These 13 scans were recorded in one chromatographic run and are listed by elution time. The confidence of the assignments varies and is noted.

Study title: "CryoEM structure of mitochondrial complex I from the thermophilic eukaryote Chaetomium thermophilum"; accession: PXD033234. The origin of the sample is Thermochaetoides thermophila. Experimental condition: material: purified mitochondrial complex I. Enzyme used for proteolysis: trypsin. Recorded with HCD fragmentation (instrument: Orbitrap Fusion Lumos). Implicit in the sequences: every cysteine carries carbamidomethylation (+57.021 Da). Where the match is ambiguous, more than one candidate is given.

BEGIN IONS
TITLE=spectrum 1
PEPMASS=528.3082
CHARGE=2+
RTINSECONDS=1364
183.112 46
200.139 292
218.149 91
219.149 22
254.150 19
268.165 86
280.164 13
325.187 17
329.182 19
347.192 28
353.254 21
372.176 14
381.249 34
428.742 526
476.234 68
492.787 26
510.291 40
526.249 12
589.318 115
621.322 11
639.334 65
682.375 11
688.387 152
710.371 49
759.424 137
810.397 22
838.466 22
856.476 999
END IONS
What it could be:
  AKPAVIEEAK (99%)
Intensity explained: 94%
Taxon: Chaetomium thermophilum
Assignments: 183.112 = b2-NH3 | 200.139 = b2 | 218.149 = y2 | 268.165 = int(PAV) | 280.164 = b3-NH3 | 329.182 = y3-H2O | 347.192 = y3 | 372.176 = int(IEE) | 381.249 = int(PAVI) | 428.742 = y8^2 | 476.234 = y4 | 492.787 = y9^2 | 510.291 = int(PAVIE) | 589.318 = y5 | 639.334 = int(PAVIEE) | 688.387 = y6 | 759.424 = y7 | 838.466 = b8 | 856.476 = y8

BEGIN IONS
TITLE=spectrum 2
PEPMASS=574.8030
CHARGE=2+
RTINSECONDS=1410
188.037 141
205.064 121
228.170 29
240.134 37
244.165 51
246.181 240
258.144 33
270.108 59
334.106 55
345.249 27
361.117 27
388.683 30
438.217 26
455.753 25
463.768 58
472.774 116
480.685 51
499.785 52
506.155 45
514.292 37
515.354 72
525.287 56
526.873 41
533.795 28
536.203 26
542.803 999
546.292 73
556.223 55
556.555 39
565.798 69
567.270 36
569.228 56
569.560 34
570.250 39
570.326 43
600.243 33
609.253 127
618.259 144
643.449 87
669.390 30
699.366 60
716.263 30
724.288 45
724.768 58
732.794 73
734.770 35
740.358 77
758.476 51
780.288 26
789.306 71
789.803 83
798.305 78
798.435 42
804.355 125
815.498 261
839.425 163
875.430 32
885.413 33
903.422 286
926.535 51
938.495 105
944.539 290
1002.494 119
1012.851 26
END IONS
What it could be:
  GM(ox)EGDKGLVVK (99%)
Intensity explained: 67%
Taxon: Chaetomium thermophilum
Assignments: 205.064 = b2 | 228.170 = y2-H2O | 246.181 = y2 | 270.108 = b3-CH4SO | 334.106 = b3 | 345.249 = y3 | 463.768 = y9-H2O^2 | 472.774 = y9^2 | 506.155 = b5 | 514.292 = y10-CH4SO^2 | 515.354 = y5 | 542.803 = prec-CH4SO^2 | 546.292 = y10^2 | 565.798 = prec-H2O^2 | 570.250 = b6-CH4SO | 643.449 = y6 | 740.358 = b8-CH4SO | 758.476 = y7 | 804.355 = b8 | 815.498 = y8 | 839.425 = b9-CH4SO | 875.430 = a9 | 885.413 = b9-H2O | 903.422 = b9 | 926.535 = y9-H2O | 938.495 = b10-CH4SO | 944.539 = y9 | 1002.494 = b10

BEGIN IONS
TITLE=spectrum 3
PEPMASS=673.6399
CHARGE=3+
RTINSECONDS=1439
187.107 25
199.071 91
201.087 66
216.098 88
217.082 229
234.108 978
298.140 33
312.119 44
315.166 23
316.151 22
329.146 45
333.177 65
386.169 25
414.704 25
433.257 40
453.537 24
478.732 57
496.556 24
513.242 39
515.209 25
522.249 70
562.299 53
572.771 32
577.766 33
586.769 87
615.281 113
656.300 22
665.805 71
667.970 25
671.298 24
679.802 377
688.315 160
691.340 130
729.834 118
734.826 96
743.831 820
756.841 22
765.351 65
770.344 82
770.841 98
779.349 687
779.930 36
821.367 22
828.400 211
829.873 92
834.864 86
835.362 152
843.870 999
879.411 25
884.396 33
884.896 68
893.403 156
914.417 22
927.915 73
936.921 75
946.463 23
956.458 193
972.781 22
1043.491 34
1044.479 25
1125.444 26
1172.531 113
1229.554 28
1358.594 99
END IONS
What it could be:
  RYLEEHQSEGEQAEVSQ (99%)
Intensity explained: 87%
Taxon: Chaetomium thermophilum
Assignments: 187.107 = int(VS) | 201.087 = int(AE) | 216.098 = y2-H2O | 217.082 = y2-NH3 | 234.108 = y2 | 315.166 = y3-H2O | 316.151 = y3-NH3 | 329.146 = int(EQA) | 333.177 = y3 | 386.169 = int(GEQA) | 414.704 = b6^2 | 433.257 = b3 | 478.732 = b7^2 | 513.242 = b8-H2O^2 | 522.249 = b8^2 | 562.299 = b4 | 577.766 = b9-H2O^2 | 586.769 = b9^2 | 615.281 = b10^2 | 667.970 = prec-NH3^3 | 679.802 = b11^2 | 691.340 = b5 | 734.826 = b12-H2O^2 | 743.831 = b12^2 | 770.344 = b13-H2O^2 | 770.841 = b13-NH3^2 | 779.349 = b13^2 | 828.400 = b6 | 834.864 = b14-H2O^2 | 835.362 = b14-NH3^2 | 843.870 = b14^2 | 884.396 = b15-H2O^2 | 884.896 = b15-NH3^2 | 893.403 = b15^2 | 927.915 = b16-H2O^2 | 936.921 = b16^2 | 956.458 = b7 | 1043.491 = b8 | 1172.531 = b9 | 1229.554 = b10 | 1358.594 = b11

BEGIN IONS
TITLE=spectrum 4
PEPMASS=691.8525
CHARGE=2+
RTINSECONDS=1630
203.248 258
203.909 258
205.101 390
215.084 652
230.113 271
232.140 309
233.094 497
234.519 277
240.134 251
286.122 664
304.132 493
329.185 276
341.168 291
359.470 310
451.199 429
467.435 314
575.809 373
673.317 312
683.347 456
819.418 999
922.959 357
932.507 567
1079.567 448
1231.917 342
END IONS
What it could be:
  MTAFIKQEASEK (90%)
Intensity explained: 64%
Taxon: Chaetomium thermophilum
Assignments: 205.101 = a2 | 215.084 = b2-H2O | 233.094 = b2 | 286.122 = b3-H2O | 304.132 = b3 | 451.199 = b4 | 575.809 = y10^2 | 673.317 = y6-H2O | 683.347 = prec-NH3^2 | 819.418 = y7 | 932.507 = y8 | 1079.567 = y9

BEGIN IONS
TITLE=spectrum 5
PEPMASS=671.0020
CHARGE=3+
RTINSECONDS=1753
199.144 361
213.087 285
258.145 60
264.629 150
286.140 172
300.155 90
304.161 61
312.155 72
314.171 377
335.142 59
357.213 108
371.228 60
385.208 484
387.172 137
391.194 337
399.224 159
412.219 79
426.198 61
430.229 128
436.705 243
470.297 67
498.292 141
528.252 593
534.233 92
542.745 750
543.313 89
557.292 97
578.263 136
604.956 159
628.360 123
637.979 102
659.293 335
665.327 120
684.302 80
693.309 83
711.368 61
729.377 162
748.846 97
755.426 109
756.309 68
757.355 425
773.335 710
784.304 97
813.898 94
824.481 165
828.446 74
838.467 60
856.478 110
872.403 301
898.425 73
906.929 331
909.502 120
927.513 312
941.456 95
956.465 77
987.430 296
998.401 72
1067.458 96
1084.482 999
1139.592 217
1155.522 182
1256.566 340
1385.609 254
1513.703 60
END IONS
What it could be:
  VVDAIKETAPDVNMHSER (99%)
Intensity explained: 91%
Taxon: Chaetomium thermophilum
Assignments: 199.144 = b2 | 213.087 = int(PD) | 258.145 = int(KE) | 264.629 = y4^2 | 286.140 = int(VDA) | 300.155 = int(DAI) | 304.161 = y2 | 312.155 = int(PDV) | 314.171 = b3 | 357.213 = a4 | 371.228 = int(IKE) | 385.208 = b4 | 387.172 = y6^2 | 391.194 = y3 | 399.224 = int(VDAI) | 426.198 = int(PDVN) | 430.229 = int(KETA) | 436.705 = y7^2 | 470.297 = a5 | 498.292 = b5 | 528.252 = y4 | 534.233 = y9-NH3^2 | 542.745 = y9^2 | 578.263 = y10^2 | 604.956 = y16^3 | 637.979 = y17^3 | 659.293 = y5 | 665.327 = prec-NH3^3 | 684.302 = y12-H2O^2 | 693.309 = y12^2 | 748.846 = y13-NH3^2 | 755.426 = b7 | 756.309 = y6-NH3 | 757.355 = y13^2 | 773.335 = y6 | 813.898 = y14^2 | 838.467 = b8-H2O | 856.478 = b8 | 872.403 = y7 | 898.425 = y16-NH3^2 | 906.929 = y16^2 | 909.502 = b9-H2O | 927.513 = b9 | 956.465 = y17^2 | 987.430 = y8 | 1067.458 = y9-NH3 | 1084.482 = y9 | 1139.592 = b11 | 1155.522 = y10 | 1256.566 = y11 | 1385.609 = y12 | 1513.703 = y13

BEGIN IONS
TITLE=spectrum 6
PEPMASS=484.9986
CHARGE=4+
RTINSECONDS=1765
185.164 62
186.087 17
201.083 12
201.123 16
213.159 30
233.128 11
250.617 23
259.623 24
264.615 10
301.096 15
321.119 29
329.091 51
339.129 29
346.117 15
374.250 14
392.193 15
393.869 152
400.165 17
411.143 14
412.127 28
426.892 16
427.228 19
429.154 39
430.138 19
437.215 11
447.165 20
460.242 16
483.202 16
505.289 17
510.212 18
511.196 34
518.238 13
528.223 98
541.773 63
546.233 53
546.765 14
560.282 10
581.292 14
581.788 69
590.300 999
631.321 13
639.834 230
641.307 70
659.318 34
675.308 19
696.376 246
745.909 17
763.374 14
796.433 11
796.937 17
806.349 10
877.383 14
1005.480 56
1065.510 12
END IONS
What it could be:
  QGCTVIVPYREEMAKR (99%)
Intensity explained: 86%
Taxon: Chaetomium thermophilum
Assignments: 185.164 = int(VI-CO) | 186.087 = b2 | 201.123 = int(TV) | 213.159 = int(VI) | 329.091 = b3-NH3 | 346.117 = b3 | 374.250 = y3 | 393.869 = y9^3 | 426.892 = y10^3 | 427.228 = y10^3 M+1 | 429.154 = b4-H2O | 430.138 = b4-NH3 | 447.165 = b4 | 460.242 = y7^2 | 505.289 = y4 | 518.238 = a5 | 528.223 = b5-H2O | 541.773 = y8^2 | 546.233 = b5 | 581.292 = y9-H2O^2 | 581.788 = y9-NH3^2 | 590.300 = y9^2 | 631.321 = y10-NH3^2 | 639.834 = y10^2 | 641.307 = b6-H2O | 659.318 = b6 | 675.308 = int(PYREE) | 696.376 = y11^2 | 745.909 = y12^2 | 763.374 = y6 | 796.433 = y13^2 | 796.937 = y13^2 M+1 | 806.349 = int(PYREEM) | 1065.510 = y8-NH3

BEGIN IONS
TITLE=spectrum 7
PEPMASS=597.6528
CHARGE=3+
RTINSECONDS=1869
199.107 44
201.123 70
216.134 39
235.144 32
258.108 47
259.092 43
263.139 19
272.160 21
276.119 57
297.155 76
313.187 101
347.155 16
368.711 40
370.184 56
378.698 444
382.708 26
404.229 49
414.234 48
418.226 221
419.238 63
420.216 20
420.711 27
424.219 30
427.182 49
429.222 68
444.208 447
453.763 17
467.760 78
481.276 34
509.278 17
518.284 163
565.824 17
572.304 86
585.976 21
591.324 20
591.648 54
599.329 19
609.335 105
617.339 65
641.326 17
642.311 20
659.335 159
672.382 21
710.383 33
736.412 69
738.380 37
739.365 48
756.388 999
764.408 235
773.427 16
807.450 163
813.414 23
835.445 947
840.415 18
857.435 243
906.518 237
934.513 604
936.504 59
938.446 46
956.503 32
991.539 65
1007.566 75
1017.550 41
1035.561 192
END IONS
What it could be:
  YVRPTFAVTPSKPAQE (99%)
Intensity explained: 94%
Taxon: Chaetomium thermophilum
Assignments: 199.107 = int(PT) | 201.123 = int(VT) | 216.134 = int(SK) | 235.144 = a2 | 258.108 = y2-H2O | 259.092 = y2-NH3 | 263.139 = b2 | 272.160 = int(AVT) | 276.119 = y2 | 297.155 = int(PAQ) | 313.187 = int(PSK) | 347.155 = y3 | 370.184 = y7-NH3^2 | 378.698 = y7^2 | 382.708 = b6^2 | 414.234 = int(TPSK) | 418.226 = b7^2 | 419.238 = b3 | 420.216 = y8-H2O^2 | 420.711 = y8-NH3^2 | 427.182 = y4-NH3 | 429.222 = y8^2 | 444.208 = y4 | 467.760 = b8^2 | 481.276 = int(PSKPA) | 509.278 = b9-H2O^2 | 518.284 = b9^2 | 572.304 = y5 | 591.648 = prec-H2O^3 | 599.329 = b5-H2O | 609.335 = int(PSKPAQ) | 617.339 = b5 | 641.326 = y6-H2O | 642.311 = y6-NH3 | 659.335 = y6 | 736.412 = a6 | 738.380 = y7-H2O | 739.365 = y7-NH3 | 756.388 = y7 | 764.408 = b6 | 807.450 = a7 | 835.445 = b7 | 840.415 = y8-NH3 | 857.435 = y8 | 906.518 = a8 | 934.513 = b8 | 956.503 = y9 | 1007.566 = a9 | 1017.550 = b9-H2O | 1035.561 = b9

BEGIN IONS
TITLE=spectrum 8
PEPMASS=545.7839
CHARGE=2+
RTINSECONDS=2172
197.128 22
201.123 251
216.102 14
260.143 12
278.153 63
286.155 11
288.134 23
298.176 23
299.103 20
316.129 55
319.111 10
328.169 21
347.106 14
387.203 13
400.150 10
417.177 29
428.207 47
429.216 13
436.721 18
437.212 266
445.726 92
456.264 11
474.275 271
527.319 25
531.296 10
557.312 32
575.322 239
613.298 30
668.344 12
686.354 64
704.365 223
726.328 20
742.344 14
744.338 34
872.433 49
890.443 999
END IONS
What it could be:
  TVWETPVMK (99%)
Intensity explained: 91%
Taxon: Chaetomium thermophilum
Assignments: 197.128 = int(PV) | 201.123 = b2 | 260.143 = y2-H2O | 278.153 = y2 | 286.155 = int(VW) | 288.134 = int(WE-CO) | 298.176 = int(TPV) | 316.129 = int(WE) | 328.169 = int(PVM) | 387.203 = b3 | 417.177 = int(WET) | 429.216 = int(TPVM) | 436.721 = y7-H2O^2 | 437.212 = y7-NH3^2 | 445.726 = y7^2 | 456.264 = y4-H2O | 474.275 = y4 | 557.312 = y5-H2O | 575.322 = y5 | 686.354 = y6-H2O | 704.365 = y6 | 872.433 = y7-H2O | 890.443 = y7

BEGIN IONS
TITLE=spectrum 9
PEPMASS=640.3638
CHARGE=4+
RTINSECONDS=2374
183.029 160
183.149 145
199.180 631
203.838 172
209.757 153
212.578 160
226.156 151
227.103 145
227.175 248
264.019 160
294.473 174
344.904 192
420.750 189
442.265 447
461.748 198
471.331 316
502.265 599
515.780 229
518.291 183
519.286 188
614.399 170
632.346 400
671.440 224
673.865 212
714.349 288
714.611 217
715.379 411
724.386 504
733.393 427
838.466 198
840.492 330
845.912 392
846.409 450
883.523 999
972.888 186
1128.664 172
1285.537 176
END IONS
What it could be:
  KPAFNQHVLLDTTPLPDSIPKVK (90%)
Intensity explained: 48%
Taxon: Chaetomium thermophilum
Assignments: 199.180 = int(LL-CO) | 226.156 = b2 | 227.175 = int(LL) | 442.265 = y8^2 | 461.748 = b8^2 | 471.331 = y4 | 518.291 = b9^2 | 632.346 = b11^2 | 671.440 = y6 | 673.865 = b12-H2O^2 | 724.386 = b13-H2O^2 | 733.393 = b13^2 | 838.466 = b15^2 | 883.523 = y8

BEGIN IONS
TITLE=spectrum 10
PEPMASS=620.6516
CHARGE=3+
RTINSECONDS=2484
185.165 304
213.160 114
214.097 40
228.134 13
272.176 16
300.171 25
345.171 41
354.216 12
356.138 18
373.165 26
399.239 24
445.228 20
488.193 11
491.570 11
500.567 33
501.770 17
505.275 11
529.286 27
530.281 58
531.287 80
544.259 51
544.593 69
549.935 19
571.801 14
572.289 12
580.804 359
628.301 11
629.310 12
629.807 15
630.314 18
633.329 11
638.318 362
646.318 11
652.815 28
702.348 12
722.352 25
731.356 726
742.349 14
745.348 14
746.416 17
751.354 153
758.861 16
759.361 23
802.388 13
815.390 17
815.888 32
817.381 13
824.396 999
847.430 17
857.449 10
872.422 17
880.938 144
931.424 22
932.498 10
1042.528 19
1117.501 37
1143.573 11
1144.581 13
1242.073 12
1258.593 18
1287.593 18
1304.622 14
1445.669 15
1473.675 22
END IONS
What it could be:
  VLWWDTGLSRDQVER (99%)
Intensity explained: 82%
Taxon: Chaetomium thermophilum
Assignments: 185.165 = a2 | 213.160 = b2 | 272.176 = int(LW-CO) | 300.171 = int(LW) | 345.171 = int(WW-CO) | 373.165 = int(WW) | 399.239 = b3 | 445.228 = y7^2 | 488.193 = int(WWD) | 501.770 = y8^2 | 530.281 = y9^2 | 531.287 = y4 | 549.935 = y13^3 | 571.801 = y10-H2O^2 | 572.289 = y10-NH3^2 | 580.804 = y10^2 | 628.301 = y5-H2O | 629.310 = y11-H2O^2 | 629.807 = y11-NH3^2 | 630.314 = y11-NH3^2 M+1 | 638.318 = y11^2 | 646.318 = y5 | 722.352 = y12-H2O^2 | 731.356 = y12^2 | 815.390 = y13-H2O^2 | 815.888 = y13-NH3^2 | 824.396 = y13^2 | 872.422 = y7-NH3 | 880.938 = y14^2 | 1042.528 = y9-NH3 | 1143.573 = y10-NH3 | 1144.581 = y10-NH3 M+1 | 1258.593 = y11-NH3
Further peaks fit a co-eluting peptide: LNDDVNEEWINDKTR (3+, m/z 620.96): 228.134 = b2 | 633.329 = y5 | 746.416 = y6 | 932.498 = y7 | 1304.622 = y10

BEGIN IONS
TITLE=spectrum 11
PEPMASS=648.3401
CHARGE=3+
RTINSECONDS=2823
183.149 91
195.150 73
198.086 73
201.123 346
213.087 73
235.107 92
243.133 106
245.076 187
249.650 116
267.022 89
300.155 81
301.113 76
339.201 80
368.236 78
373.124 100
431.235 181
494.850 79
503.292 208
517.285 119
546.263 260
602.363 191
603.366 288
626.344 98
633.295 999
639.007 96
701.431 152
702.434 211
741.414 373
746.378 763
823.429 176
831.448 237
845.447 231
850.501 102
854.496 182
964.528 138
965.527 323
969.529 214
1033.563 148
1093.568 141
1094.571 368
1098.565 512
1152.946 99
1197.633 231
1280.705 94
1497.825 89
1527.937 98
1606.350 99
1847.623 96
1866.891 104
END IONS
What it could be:
  KADLEIAIDEVLSDNAAR (90%)
Intensity explained: 51%
Taxon: Chaetomium thermophilum
Assignments: 201.123 = int(LS) | 243.133 = int(LE) | 245.076 = int(DE) | 300.155 = int(ADL) | 301.113 = int(DNA) | 431.235 = y4 | 546.263 = y5 | 633.295 = y6 | 741.414 = b7 | 746.378 = y7 | 845.447 = y8 | 854.496 = b8 | 969.529 = b9 | 1098.565 = b10 | 1197.633 = b11

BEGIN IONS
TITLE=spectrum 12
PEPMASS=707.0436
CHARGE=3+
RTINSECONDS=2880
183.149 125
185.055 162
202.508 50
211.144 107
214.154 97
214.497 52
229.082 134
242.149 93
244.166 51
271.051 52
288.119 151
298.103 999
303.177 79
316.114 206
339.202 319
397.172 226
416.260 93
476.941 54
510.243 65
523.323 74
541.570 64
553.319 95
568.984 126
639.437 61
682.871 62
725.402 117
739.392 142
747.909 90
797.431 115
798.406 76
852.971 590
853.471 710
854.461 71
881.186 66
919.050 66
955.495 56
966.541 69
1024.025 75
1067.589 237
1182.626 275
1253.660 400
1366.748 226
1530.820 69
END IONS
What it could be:
  (ac)-ADSVPLQIADTIQTAHIQR (99%)
Intensity explained: 80%
Taxon: Chaetomium thermophilum
Assignments: 183.149 = int(PL-CO) | 211.144 = int(PL) | 214.154 = int(LQ-CO) | 229.082 = b2 | 242.149 = int(LQ) | 288.119 = a3 | 298.103 = b3-H2O | 303.177 = y2 | 316.114 = b3 | 339.202 = int(PLQ) | 397.172 = b4-H2O | 416.260 = y3 | 523.323 = int(PLQIA) | 553.319 = y4 | 725.402 = y6 | 739.392 = y13-NH3^2 | 747.909 = y13^2 | 852.971 = y15^2 | 853.471 = y7 | 966.541 = y8 | 1067.589 = y9 | 1182.626 = y10 | 1253.660 = y11 | 1366.748 = y12

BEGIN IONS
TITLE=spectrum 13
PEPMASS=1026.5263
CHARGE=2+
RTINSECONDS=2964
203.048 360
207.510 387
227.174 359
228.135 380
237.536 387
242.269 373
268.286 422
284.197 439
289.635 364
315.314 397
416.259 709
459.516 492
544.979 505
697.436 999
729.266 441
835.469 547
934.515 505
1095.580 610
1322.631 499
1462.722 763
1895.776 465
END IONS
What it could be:
  GLILEGFYAM(ox)DEPALQIR (60%)
  another sequence or form (40%)
Assignments: 284.197 = b3 | 416.259 = y3 | 697.436 = y6 | 1095.580 = y10-CH4SO | 1322.631 = y11